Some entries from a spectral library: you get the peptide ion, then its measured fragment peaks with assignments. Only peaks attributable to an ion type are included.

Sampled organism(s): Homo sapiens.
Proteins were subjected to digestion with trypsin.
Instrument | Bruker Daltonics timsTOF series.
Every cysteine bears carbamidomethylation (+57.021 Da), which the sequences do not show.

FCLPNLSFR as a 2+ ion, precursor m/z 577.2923
308.104,14 "b2"
325.187,2 "int LPN"
409.216,4 "y3"
421.186,2 "b3"
568.778,5 "precursor-NH3^2"
636.341,9 "y5"
716.366,8 "y6-NH3"
733.395,100 "y6"
846.476,36 "y7"
1006.498,2 "y8"
Confidence: almost certain